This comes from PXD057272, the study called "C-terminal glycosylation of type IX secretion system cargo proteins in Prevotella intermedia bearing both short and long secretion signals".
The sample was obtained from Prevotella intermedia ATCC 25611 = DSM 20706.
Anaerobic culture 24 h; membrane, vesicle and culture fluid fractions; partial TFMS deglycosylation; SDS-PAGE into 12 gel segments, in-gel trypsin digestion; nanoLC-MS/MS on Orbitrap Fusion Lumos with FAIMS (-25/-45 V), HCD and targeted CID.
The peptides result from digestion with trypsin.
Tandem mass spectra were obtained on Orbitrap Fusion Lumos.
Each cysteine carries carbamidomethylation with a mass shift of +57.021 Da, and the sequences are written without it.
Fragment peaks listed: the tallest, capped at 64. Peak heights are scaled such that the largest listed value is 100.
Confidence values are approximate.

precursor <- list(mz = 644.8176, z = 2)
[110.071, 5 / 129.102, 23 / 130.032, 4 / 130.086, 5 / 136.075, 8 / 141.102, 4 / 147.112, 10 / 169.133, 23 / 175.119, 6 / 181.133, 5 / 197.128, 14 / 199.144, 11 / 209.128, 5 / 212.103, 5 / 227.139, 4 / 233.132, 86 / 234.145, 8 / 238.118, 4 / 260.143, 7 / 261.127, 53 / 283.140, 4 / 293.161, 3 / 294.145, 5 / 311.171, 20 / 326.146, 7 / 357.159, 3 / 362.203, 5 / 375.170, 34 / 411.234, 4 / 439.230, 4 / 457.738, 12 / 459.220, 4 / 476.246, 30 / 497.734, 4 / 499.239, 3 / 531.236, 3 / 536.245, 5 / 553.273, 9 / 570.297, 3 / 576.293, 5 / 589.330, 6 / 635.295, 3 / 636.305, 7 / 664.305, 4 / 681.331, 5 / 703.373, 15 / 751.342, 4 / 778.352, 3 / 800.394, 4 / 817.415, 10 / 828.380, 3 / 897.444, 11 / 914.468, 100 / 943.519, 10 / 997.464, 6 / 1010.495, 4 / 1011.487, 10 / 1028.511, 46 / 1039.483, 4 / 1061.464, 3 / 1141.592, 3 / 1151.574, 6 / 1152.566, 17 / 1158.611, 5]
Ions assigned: 147.112 y1 | 234.145 y2 | 362.203 y3 | 476.246 y4 | 589.330 y5 | 703.373 y6 | 817.415 y7 | 914.468 y8 | 457.738 y8^2 | 1028.511 y9 | 1141.592 y10 | 261.127 b2 | 375.170 b3 | 129.102 y1-H2O | 130.086 y1-NH3 | 459.220 y4-NH3 | 800.394 y7-NH3 | 897.444 y8-NH3 | 1010.495 y9-H2O | 1011.487 y9-NH3 | 197.128 b2-CH4SO | 311.171 b3-CH4SO | 357.159 b3-H2O | 233.132 a2 | 636.305 prec-NH3^2 | 212.103 internal NP | 326.146 internal NPN | 439.230 internal INPN | 553.273 internal PNNIN | 681.331 internal PNNINQ
Call: M(ox)INPNNINQSK
ID confidence: near certain, 99%
Next best: nothing close
Share of listed intensity explained: 74%; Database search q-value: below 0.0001; Protein match: Leucine-rich repeat domain-containing protein (CTM53_10850, A0AAJ3RQ11); Precursor neutral mass: 1287.621 Da